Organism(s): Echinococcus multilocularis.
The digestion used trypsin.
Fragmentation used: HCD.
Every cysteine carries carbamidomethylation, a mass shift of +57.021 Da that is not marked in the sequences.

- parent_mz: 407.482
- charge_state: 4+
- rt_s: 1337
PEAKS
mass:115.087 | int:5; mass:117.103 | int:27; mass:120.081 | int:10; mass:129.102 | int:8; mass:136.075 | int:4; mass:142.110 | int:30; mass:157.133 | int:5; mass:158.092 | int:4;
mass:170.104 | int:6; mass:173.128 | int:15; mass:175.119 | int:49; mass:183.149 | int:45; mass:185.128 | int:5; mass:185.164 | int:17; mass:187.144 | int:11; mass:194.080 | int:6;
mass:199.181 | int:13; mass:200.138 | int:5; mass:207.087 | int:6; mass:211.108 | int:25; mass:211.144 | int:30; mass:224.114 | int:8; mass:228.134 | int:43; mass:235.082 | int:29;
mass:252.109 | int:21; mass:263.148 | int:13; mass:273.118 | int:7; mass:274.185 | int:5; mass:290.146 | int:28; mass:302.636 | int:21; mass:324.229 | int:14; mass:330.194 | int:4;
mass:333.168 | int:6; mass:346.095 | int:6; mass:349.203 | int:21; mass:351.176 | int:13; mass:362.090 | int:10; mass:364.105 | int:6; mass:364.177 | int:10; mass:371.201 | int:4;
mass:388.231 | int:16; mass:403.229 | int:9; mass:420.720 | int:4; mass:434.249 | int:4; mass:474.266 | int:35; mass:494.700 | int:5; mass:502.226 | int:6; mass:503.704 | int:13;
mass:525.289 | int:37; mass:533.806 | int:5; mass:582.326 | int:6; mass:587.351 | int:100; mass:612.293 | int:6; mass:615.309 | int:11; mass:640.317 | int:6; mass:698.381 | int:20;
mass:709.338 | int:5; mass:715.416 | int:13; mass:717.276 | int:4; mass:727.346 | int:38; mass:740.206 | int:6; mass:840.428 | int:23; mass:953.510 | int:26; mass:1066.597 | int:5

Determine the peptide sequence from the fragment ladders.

With a charge of 4+, the precursor at m/z 407.482 amounts to 1625.899 Da as a neutral molecule.

From a start of water plus a proton (19.018), the y ions read from the C-terminal end:
y1 175.119: +156.101 = R
y2 274.185: +99.066 = V
y3 388.231: +114.046 = N
y4 525.289: +137.058 = H
y5 640.317: +115.028 = D
y6 727.346: +87.029 = S
y7 840.428: +113.082 = L/I
y8 953.510: +113.082 = L/I
y9 1066.597: +113.087 = L/I
From the final y ion to the whole peptide (MH+): 560.31 = unidentified residues

Putting the steps together: <gap 560.31>LLLSDHNVR. This is not a full sequence. Read L as L or I.

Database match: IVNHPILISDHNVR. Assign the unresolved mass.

IVNHP accounts for the 560.31 gap (calc. 560.307).
Total: 1625.900 Da calculated, 1625.899 Da from the precursor.

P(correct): 0.98
Annotated peaks:
y1-NH3	158.092
y1	175.119
a2	185.164
y4++	263.148
y2	274.185
int. PIL	324.229
int. VNH	351.176
y6++	364.177
y3-NH3	371.201
y3	388.231
prec-NH3++++	403.229
y7++	420.720
y11+++	434.249
y4	525.289
y9++	533.806
y10++	582.326
y5	640.317
y6-H2O	709.338
y6	727.346
y7	840.428
y8	953.510
y9	1066.597